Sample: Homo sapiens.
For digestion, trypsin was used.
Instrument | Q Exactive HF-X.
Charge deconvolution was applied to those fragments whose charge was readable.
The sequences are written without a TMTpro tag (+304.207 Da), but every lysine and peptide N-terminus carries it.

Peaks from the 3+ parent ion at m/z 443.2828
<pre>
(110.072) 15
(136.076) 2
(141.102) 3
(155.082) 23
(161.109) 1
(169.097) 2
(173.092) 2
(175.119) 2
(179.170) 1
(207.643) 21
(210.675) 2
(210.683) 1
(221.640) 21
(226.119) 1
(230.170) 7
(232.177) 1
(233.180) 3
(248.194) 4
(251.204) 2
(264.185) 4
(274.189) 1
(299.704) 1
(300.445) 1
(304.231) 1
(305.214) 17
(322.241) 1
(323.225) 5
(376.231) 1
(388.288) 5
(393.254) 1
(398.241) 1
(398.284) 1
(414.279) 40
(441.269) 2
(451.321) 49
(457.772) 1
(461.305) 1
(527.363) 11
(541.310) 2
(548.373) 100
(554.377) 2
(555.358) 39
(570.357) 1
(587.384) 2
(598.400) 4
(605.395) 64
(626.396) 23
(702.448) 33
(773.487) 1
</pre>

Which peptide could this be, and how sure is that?
HIAPGPK 0.98

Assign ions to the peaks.
110.072 immonium H; 141.102 internal AP-28; 155.082 internal PG; 169.097 internal AP; 221.640 b1^2+; 226.119 internal APG; 305.214 tag ion; 414.279 a1; 451.321 y1; 527.363 a2; 548.373 y2; 555.358 b2; 587.384 y3-18; 598.400 a3; 605.395 y3; 626.396 b3; 702.448 y4; 773.487 y5

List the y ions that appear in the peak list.
y1, y2, y3, y4 and y5.

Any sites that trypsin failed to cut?
None present.